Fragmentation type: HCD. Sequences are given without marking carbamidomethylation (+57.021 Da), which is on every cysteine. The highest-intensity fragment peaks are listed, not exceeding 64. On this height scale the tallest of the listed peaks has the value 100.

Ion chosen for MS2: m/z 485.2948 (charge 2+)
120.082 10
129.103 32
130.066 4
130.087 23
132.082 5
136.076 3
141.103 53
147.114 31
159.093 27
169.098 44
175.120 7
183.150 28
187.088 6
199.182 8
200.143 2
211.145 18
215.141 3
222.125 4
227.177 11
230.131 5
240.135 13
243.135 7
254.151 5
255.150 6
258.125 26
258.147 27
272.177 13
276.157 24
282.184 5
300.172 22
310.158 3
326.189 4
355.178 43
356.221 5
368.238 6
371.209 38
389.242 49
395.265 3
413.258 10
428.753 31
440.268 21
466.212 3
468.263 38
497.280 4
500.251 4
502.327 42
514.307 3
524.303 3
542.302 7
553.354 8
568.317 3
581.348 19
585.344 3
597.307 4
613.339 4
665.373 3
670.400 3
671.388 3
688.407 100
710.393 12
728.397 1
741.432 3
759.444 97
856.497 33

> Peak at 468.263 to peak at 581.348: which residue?
gap=113.085; residue=leucine or isoleucine (L/I); residue mass=113.084

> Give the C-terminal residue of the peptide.
K = lysine.

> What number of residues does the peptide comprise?
It has 8 residues.

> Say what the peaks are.
147.114 y1; 276.157 y2; 389.242 y3; 502.327 y4; 688.407 y5; 759.444 y6; 856.497 y7; 428.753 y7++; 211.145 b2; 282.184 b3; 468.263 b4; 581.348 b5; 129.103 y1-H2O; 130.087 y1-NH3; 258.147 y2-H2O; 670.400 y5-H2O; 741.432 y6-H2O; 183.150 a2; 440.268 a4; 553.354 a5; 141.103 int(PA-CO); 169.098 int(PA); 199.182 int(LL-CO); 215.141 int(LE-CO); 227.177 int(LL); 230.131 int(AW-CO); 243.135 int(LE); 258.125 int(AW); 272.177 int(WL-CO); 300.172 int(WL); 355.178 int(PAW); 356.221 int(LLE); 371.209 int(AWL); 413.258 int(WLL); 542.302 int(WLLE); 710.393 int(PAWLLE); 159.093 Imm-W

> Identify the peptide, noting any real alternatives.
1. LPAWLLEK: 99%

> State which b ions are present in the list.
b2, b3, b4 and b5.

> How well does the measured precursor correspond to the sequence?
The expected m/z is 485.2920, making the error +5.7 ppm.

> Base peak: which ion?
Ion y5 is the peak at m/z 688.407: the last 5 residues (WLLEK), charge 1+.